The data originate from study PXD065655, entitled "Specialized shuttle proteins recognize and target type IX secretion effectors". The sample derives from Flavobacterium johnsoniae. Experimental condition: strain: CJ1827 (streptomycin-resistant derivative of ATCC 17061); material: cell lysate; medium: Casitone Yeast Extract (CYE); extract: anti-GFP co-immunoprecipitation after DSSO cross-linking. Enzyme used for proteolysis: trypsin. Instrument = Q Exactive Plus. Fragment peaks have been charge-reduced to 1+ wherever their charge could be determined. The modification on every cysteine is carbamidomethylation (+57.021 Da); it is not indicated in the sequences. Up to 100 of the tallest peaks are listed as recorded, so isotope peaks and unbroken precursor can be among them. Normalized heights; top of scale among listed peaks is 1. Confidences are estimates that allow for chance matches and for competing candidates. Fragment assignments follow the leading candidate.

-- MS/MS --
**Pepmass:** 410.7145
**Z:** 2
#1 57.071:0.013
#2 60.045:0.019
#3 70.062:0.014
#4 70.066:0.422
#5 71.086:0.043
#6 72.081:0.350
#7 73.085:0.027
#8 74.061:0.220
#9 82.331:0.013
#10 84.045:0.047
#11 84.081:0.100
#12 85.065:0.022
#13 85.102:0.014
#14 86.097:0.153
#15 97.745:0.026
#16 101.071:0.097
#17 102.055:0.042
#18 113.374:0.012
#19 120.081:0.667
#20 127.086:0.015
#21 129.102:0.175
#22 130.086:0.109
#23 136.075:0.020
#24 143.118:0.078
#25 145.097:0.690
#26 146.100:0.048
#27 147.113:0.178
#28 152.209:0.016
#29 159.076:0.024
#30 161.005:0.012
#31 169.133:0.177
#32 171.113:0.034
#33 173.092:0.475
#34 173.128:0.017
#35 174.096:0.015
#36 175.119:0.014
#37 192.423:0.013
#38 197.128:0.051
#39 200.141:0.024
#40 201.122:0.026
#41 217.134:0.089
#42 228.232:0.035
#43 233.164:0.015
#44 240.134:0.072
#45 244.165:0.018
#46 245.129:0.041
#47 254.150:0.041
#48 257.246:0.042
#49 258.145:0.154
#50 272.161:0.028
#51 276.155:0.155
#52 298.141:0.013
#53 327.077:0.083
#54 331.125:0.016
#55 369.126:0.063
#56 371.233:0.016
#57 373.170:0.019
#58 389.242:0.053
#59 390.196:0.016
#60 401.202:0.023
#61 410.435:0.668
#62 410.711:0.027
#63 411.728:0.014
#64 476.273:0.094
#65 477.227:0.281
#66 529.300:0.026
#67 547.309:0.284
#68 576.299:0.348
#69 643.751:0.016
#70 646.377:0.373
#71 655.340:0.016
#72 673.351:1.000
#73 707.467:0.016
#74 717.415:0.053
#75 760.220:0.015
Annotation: 60.05: S immonium, 70.07: P immonium, 72.08: V immonium, 73.09: V immonium M+1, 84.05: E-H2O immonium, 84.08: K-NH3 immonium, 102.06: E immonium, 120.08: F immonium, 129.10: y1-H2O, 130.09: y1-NH3, 147.11: y1, 169.13: int PV-CO, 197.13: int PV, 217.13: a2, 245.13: b2, 258.15: y2-H2O, 276.16: y2, 331.13: int SNE, 373.17: y3-NH3, 390.20: y3, 410.71: p++, 477.23: y4, 576.30: y5, 655.34: y6-H2O, 673.35: y6
Best match: FPVSNEK
Estimated confidence: 0.99
Modifications: none | Calculated monoisotopic mass: 819.4127 Da | Precursor mass error: +2.2 ppm | Backbone bonds with an ion: 6 of 6